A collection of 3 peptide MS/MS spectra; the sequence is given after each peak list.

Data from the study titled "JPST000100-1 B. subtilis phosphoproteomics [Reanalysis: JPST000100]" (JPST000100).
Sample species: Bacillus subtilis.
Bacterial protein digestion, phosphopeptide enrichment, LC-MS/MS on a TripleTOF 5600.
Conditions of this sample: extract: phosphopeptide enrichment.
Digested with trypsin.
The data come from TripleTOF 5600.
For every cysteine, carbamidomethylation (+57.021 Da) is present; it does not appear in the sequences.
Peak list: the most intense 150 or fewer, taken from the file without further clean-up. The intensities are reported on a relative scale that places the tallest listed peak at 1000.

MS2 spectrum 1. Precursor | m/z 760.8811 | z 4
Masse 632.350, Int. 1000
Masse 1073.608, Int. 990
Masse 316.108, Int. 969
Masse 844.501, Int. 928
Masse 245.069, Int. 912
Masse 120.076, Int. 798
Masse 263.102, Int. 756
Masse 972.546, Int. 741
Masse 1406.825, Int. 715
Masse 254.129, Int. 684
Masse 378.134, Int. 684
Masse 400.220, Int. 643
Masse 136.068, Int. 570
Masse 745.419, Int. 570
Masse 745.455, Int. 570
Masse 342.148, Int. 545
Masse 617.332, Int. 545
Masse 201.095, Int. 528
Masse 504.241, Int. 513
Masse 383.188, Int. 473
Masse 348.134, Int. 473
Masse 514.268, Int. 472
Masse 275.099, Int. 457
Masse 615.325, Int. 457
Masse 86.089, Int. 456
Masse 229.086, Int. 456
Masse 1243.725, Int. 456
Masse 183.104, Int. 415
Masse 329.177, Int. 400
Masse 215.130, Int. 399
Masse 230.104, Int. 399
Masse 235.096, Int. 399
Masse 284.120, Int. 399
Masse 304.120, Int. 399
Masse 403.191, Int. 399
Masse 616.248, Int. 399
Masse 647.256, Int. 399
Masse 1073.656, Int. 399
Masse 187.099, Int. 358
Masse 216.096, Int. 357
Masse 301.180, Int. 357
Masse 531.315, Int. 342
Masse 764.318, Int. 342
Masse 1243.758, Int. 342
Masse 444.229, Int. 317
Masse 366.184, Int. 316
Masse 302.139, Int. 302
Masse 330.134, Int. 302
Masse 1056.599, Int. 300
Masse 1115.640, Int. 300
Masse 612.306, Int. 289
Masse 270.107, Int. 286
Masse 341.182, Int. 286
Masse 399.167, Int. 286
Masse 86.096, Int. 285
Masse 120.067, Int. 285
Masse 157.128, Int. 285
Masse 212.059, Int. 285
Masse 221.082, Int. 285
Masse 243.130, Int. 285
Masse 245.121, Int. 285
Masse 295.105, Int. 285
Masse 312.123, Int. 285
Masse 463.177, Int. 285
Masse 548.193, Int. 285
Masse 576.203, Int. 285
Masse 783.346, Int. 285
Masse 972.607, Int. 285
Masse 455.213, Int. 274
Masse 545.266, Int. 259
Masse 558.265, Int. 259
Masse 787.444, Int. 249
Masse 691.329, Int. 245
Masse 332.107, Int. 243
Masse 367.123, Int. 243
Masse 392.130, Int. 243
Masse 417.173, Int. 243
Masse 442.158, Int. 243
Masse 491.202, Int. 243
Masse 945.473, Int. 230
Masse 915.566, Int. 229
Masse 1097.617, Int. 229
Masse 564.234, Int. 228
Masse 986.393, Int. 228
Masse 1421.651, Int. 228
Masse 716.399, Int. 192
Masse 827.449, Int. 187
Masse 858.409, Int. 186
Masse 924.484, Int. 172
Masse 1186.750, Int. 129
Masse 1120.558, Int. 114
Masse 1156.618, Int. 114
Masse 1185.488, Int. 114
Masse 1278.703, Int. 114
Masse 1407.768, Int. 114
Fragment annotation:
ion	m/z
y5	632.350
y6 +I	745.419
y7 +V	844.501
y9 +GA	972.546
y10 +T	1073.608
y12 +GL	1243.725
b3 +VSD	302.139
b5 +FD	564.234
b7 +EA	764.318
y4-NH3	514.268
y5-NH3	615.325
y10-NH3	1056.599
y17-NH3^2	924.484
b3-H2O	284.120
internal-DFD	378.134
imm(L/I)	86.096
Possible identities:
  VSDFDEALEVANNTEYGLTGAVITNNRK (90%)
PTMs: none
Intensity explained: 23%
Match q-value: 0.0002
Residues the ladder does not order: V1-D3, F4-D5, E6-A7, L8-Y16, G17-L18, G20-A21, T24-K28

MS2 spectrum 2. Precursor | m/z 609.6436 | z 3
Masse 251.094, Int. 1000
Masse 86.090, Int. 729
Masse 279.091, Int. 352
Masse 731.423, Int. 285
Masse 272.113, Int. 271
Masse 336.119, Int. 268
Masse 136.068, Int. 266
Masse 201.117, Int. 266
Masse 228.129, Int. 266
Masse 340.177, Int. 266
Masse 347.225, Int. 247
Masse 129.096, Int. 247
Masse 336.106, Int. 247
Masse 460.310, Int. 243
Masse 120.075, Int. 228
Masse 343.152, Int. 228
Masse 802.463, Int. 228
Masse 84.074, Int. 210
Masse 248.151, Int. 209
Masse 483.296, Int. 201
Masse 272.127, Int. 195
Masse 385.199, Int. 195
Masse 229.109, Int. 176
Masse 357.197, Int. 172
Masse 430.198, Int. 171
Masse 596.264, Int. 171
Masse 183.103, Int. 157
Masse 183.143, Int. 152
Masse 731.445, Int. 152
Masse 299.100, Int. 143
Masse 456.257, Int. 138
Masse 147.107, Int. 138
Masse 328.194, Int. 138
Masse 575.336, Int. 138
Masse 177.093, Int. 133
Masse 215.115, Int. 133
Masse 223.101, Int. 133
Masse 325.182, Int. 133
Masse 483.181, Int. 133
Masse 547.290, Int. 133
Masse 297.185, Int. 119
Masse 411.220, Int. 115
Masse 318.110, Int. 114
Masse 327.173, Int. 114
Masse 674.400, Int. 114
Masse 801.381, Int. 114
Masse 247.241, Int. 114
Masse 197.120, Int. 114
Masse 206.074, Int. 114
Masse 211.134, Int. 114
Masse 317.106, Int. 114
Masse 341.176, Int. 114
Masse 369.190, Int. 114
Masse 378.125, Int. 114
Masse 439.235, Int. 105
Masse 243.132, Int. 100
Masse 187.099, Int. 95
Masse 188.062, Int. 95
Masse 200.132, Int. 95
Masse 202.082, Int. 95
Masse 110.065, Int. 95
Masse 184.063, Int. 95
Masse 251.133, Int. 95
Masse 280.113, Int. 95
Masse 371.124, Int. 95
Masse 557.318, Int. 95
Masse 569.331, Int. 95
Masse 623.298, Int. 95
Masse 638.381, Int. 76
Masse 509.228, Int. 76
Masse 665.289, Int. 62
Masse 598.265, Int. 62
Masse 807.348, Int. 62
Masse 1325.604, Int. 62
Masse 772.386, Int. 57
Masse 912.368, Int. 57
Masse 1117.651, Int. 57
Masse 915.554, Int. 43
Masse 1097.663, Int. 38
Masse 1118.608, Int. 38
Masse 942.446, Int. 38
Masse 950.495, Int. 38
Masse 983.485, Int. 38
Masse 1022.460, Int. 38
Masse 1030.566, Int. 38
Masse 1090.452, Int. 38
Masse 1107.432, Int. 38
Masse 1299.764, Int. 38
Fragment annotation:
ion	m/z
y3 +VTK	347.225
y4 +L	460.310
y5 +D	575.336
y6 +V	674.400
y7 +G	731.423
y8 +A	802.463
y9 +L	915.554
y10 +D	1030.566
b2 +DY	279.091
b3 +G	336.119
b4 +F	483.181
b5 +L	596.264
b8 +NSD	912.368
y5-H2O	557.318
b3-H2O	318.110
Possible identities:
  DYGFLNSDLAGVDLVTK (99%)
PTMs: none
Intensity explained: 19%
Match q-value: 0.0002
Residues the ladder does not order: D1-Y2, N6-S7, V15-K17

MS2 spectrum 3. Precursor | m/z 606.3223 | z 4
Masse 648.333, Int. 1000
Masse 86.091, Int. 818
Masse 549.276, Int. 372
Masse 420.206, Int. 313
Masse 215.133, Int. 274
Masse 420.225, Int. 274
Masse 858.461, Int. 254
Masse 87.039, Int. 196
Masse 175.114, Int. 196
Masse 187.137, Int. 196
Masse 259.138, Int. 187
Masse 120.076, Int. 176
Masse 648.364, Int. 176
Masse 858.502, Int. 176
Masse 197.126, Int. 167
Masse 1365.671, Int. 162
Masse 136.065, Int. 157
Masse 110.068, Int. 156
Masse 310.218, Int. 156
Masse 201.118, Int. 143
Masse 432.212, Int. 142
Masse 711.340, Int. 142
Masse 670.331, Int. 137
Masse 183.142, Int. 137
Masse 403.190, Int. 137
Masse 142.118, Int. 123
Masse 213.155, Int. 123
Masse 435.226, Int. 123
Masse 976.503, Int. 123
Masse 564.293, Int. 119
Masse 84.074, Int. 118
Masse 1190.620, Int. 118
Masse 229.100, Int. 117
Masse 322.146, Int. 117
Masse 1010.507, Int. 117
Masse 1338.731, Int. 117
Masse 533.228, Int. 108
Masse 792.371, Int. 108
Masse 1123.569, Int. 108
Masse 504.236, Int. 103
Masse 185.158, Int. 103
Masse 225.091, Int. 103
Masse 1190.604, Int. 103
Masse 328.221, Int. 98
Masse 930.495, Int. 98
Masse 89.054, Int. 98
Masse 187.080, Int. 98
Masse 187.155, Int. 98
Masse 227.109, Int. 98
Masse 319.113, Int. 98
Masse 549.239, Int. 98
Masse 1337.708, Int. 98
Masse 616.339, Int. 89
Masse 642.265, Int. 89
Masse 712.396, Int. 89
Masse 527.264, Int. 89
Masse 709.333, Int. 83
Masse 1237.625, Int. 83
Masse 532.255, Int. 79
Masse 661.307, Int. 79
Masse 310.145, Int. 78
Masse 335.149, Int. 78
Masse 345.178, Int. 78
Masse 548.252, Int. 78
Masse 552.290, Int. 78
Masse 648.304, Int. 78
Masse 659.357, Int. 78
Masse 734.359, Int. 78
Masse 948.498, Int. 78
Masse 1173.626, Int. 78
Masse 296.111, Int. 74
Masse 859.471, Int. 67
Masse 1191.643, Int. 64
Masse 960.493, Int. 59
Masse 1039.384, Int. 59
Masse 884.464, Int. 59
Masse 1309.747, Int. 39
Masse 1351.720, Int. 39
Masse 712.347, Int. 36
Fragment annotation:
ion	m/z
y4	420.225
y6 +VE	648.333
y8 +PI	858.461
b3 +ITL	328.221
b9	948.498
b11 +LE	1190.620
b12 +F	1337.708
y2-NH3	259.138
y4-NH3	403.190
b2-H2O	197.126
b3-H2O	310.218
b9-H2O	930.495
internal-HLEF	527.264
y8 M+1	859.471
Possible identities:
  ITLANNPSHLEFINPIVEGSTR (90%)
PTMs: none
Intensity explained: 25%
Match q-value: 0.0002
Residues the ladder does not order: I1-L3, A4-H9, L10-E11, I13-N14, P15-I16, V17-E18, G19-R22